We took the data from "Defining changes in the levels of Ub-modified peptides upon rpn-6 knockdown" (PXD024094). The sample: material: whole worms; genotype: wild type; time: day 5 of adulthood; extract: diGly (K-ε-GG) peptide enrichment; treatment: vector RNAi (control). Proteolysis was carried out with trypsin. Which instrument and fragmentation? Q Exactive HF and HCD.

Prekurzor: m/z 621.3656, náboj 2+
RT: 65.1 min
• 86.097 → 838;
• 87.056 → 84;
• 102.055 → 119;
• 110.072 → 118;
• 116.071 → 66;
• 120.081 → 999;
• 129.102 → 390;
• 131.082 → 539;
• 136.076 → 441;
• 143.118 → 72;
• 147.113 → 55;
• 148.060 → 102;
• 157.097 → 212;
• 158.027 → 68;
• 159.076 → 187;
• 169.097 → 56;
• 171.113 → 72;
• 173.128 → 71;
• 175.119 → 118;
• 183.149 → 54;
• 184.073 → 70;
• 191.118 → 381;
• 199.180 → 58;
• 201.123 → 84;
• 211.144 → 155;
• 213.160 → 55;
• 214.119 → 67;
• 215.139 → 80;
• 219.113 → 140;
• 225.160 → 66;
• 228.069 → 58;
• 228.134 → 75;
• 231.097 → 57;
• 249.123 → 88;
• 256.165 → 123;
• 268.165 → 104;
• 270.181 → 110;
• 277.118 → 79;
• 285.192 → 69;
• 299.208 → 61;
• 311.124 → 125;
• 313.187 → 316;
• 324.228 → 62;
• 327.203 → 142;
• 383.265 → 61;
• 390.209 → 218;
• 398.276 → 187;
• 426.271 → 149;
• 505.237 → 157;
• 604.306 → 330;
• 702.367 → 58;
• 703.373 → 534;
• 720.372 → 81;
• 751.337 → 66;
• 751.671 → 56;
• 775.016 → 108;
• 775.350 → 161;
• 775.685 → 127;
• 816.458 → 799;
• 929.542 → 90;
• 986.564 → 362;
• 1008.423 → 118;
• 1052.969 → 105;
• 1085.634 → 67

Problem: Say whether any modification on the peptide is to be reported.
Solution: Nope.

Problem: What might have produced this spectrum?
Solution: GVVGIIVVDSAGR
Probability correct: 99%

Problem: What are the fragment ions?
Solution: 86.097 is imm. L/I, 129.102 is a2+, 131.082 is internal-SA-CO, 143.118 is internal-GI-CO, 157.097 is b2+, 159.076 is internal-SA, 171.113 is internal-GI, 175.119 is y1+, 213.160 is internal-IV, 256.165 is b3+, 270.181 is internal-VGI, 285.192 is a4+, 313.187 is b4+, 383.265 is internal-VGII, 390.209 is y4+, 398.276 is a5+, 426.271 is b5+, 505.237 is y5+, 604.306 is y6+, 703.373 is y7+, 816.458 is y8+, 929.542 is y9+, 986.564 is y10+, 1085.634 is y11+